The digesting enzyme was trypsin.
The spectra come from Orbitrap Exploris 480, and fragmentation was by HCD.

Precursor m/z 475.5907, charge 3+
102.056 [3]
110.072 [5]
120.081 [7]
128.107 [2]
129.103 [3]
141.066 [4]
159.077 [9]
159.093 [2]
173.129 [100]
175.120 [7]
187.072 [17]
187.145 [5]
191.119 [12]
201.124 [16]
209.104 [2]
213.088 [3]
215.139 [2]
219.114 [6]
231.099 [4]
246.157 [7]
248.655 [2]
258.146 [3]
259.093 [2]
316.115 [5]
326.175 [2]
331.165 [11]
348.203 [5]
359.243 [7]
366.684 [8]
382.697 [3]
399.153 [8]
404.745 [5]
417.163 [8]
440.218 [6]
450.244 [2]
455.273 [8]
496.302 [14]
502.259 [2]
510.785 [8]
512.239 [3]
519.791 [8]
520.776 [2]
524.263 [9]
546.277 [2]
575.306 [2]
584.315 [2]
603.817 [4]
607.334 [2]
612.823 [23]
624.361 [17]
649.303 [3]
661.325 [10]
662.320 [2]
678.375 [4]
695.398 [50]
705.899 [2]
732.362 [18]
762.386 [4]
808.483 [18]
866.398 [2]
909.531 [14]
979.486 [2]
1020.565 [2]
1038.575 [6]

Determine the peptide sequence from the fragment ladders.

Precursor record: m/z 475.5907 | charge 3+ | neutral mass 1423.750 Da.

Starting from water plus a proton (19.018), the y series reads from the C-terminus:
y1 175.120: +156.102 = R
y2 246.157: +71.037 = A
y3 359.243: +113.086 = L/I
y4 496.302: +137.059 = H
y5 624.361: +128.059 = Q
y6 695.398: +71.037 = A
y7 808.483: +113.085 = L/I
y8 909.531: +101.048 = T
y9 1038.575: +129.044 = E
MH+ exceeds the last y ion by 386.18, corresponding to an open gap

Starting from a proton (1.007), the b series reads from the N-terminus:
b2 201.124: +200.117 = a mass that would fit L/I + S, or T + V
b3 258.146: +57.022 = G

From b 258.146, y 1038.575 and the neutral mass: 129.04 = E

So far the sequence reads <gap 200.117>GEETLAQHLAR, with masses in place of the unread parts. L = Leu or Ile.

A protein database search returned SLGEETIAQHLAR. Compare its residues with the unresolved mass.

- SL: calculated 200.116, observed 200.117
Whole peptide: calculated 1423.742 Da, measured 1423.750.

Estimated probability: 0.99
Ions assigned: y1 (175.120), y2 (246.157), y3 (359.243), y4 (496.302), y4++ (248.655), y5 (624.361), y6 (695.398), y6++ (348.203), y7 (808.483), y7++ (404.745), y8 (909.531), y8++ (455.273), y9 (1038.575), y9++ (519.791), y10++ (584.315), y11++ (612.823), b2 (201.124), b3 (258.146), y5-NH3 (607.334), y6-NH3 (678.375), y9-H2O (1020.565), y9-H2O++ (510.785), y10-H2O++ (575.306), y11-H2O++ (603.817), a2 (173.129), int GE-CO (159.077), int GE (187.072), int TI-CO (187.145), int ET-H2O (213.088), int TI (215.139), int ET (231.099), int EE (259.093), int GEE (316.115), int GEET (417.163), E immonium (102.056), H immonium (110.072)